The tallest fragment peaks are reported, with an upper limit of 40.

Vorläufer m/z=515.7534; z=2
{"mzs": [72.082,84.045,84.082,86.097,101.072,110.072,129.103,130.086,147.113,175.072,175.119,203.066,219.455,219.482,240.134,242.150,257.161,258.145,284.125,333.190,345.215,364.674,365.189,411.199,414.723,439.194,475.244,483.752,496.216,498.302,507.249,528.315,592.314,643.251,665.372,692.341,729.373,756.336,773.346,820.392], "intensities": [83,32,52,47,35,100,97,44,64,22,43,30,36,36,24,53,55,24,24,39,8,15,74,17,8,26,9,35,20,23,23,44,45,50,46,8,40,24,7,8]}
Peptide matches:
  DSVHGM[Oxidation]IQK, 0.99
PTMs: oxidation on M6; Chemical formula: C42H71N13O15S; Bond coverage: 7 of 8; Precursor neutral mass: 1029.492 Da; Order not shown by the fragments: D1-S2
Labelled peaks: 147.11 is y1 | 592.31 is y5 | 729.37 is y6 | 365.19 is y6++ | 414.72 is y7++ | 203.07 is b2 | 439.19 is b4 | 496.22 is b5 | 643.25 is b6 | 756.34 is b7 | 129.10 is y1-H2O | 130.09 is y1-NH3 | 257.16 is y2-H2O | 258.15 is y2-NH3 | 528.32 is y5-CH4SO | 665.37 is y6-CH4SO | 333.19 is y6-CH4SO++ | 284.13 is b3-H2O | 692.34 is b7-CH4SO | 820.39 is b8-CH4SO | 175.07 is a2 | 411.20 is a4 | 483.75 is parent-CH4SO++ | 242.15 is internal IQ | 72.08 is immonium V | 84.05 is immonium Q-NH3 | 84.08 is immonium K-NH3 | 86.10 is immonium L/I | 101.07 is immonium Q | 110.07 is immonium H

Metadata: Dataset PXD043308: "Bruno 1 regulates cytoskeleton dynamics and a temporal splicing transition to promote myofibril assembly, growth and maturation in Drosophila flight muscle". Material from Drosophila melanogaster was analysed. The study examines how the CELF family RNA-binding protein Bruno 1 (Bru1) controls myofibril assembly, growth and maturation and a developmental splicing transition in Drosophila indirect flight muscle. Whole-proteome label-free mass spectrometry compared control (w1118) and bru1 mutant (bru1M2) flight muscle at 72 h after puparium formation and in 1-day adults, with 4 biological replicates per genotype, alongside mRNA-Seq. The protein sample was treated with trypsin for digestion. Instrument: Q Exactive HF, HCD.